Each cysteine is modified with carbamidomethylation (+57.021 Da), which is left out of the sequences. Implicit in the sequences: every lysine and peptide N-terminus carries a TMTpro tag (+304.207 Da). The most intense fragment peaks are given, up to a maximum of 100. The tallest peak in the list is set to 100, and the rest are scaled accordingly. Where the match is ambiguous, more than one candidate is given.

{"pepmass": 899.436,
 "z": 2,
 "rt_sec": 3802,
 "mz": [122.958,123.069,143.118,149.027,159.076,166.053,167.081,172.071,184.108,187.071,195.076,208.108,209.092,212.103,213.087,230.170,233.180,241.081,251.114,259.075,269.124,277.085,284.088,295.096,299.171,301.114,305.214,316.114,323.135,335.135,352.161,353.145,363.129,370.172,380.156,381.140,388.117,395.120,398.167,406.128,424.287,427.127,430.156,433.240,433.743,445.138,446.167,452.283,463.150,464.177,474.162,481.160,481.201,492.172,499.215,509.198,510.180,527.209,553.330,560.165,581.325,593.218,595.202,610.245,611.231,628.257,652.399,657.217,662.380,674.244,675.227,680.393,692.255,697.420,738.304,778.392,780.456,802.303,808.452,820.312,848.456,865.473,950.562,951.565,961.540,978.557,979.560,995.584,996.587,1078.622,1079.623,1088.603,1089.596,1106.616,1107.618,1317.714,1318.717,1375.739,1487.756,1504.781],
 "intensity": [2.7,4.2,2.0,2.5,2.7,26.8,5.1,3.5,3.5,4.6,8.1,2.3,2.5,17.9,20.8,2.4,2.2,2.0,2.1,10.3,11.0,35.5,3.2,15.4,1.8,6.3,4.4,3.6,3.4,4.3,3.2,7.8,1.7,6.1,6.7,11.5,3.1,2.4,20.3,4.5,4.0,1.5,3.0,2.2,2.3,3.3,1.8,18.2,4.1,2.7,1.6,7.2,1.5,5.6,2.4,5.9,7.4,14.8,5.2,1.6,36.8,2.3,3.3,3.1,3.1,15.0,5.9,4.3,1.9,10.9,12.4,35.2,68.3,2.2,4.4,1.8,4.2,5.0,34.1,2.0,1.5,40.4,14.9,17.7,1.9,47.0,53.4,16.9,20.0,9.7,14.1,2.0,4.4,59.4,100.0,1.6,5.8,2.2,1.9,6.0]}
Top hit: FEVQGLQPNGEEM[Oxidation] [99%]
Mods: oxidation on M13
Molecular formula: C71[13C]7H121N17[15N]2O27S
Explained intensity: 67%
Backbone bonds with an ion: 11 of 12
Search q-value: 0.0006
Protein: Ubiquitin-like modifier-activating enzyme 1 (Uba1, Q02053)
Location: 958-970
Observed mass: 1796.857 Da
Specificity: one end was not made by the enzyme
Interpreted peaks:
692.255 → y6+
1106.616 → b7+
979.560 → b6+ iso1
978.557 → b6+
865.473 → b5+
581.325 → b2+
277.085 → y2-H2O+
680.393 → b3+
808.452 → b4+
166.053 → y1+
398.167 → int PNGE
452.283 → b1+
212.103 → int PN
951.565 → a6+ iso1
295.096 → y2+
628.257 → y6-CH4SO+
950.562 → a6+
527.209 → int PNGEE
675.227 → y6-NH3+
269.124 → int PNG
674.244 → y6-H2O+
1078.622 → a7+
481.160 → y4+
301.114 → int NGE
652.399 → a3+
553.330 → a2+
802.303 → y7-H2O+
187.071 → int GE
406.128 → y3-H2O+
1089.596 → b7-NH3+
305.214 → cleaved tag
780.456 → a4+
463.150 → y4-H2O+
424.287 → a1+
316.114 → int GEE
184.108 → int PN-CO
172.071 → int NG
595.202 → y5+
430.156 → int NGEE
159.076 → int GE-CO
820.312 → y7+
1088.603 → b7-H2O+
961.540 → b6-NH3+
662.380 → b3-H2O+
299.171 → int QGL
1317.714 → b9+

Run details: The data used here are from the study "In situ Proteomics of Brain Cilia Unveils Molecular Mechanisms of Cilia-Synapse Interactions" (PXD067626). Sample origin: Mus musculus. Enzyme: trypsin. The peptide ions were fragmented by HCD.